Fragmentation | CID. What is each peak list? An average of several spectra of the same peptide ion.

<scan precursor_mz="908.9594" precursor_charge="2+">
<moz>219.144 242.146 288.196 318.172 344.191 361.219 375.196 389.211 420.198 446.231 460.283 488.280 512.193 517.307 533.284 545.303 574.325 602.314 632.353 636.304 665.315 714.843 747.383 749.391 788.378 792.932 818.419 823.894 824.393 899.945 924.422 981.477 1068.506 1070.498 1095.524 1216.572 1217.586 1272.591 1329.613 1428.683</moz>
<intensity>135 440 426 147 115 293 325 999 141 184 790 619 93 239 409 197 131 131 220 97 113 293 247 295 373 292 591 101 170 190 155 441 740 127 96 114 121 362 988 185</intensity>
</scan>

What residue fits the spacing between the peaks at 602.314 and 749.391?
Delta = 147.077; match: phenylalanine (F) (residue mass 147.068).

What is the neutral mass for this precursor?
1815.904 Da. Working: subtract the proton mass 1.00728 from the m/z, then multiply by 2.

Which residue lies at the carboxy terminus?
The residue is lysine (K).

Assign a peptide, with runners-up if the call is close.
GIAFVGGFSYADVLDSAK 99%

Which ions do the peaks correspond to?
y4 at 420.198, y5 at 533.284, y6 at 632.353, y7 at 747.383, y8 at 818.419, y9 at 981.477, y10 at 1068.506, y12 at 1272.591, y13 at 1329.613, y13 2+ at 665.315, y14 at 1428.683, y14 2+ at 714.843, y15 2+ at 788.378, y16 2+ at 823.894, b3 at 242.146, b4 at 389.211, b5 at 488.280, b6 at 545.303, b7 at 602.314, b8 at 749.391, a4 at 361.219, a5 at 460.283, a6 at 517.307, a7 at 574.325, prec-H2O 2+ at 899.945, int. AFV at 318.172, int. AFVG at 375.196, y16 2+ isotope at 824.393

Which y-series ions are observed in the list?
y4, y5, y6, y7, y8, y9, y10, y12, y13, y14, y15 and y16.

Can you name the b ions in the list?
b3, b4, b5, b6, b7 and b8.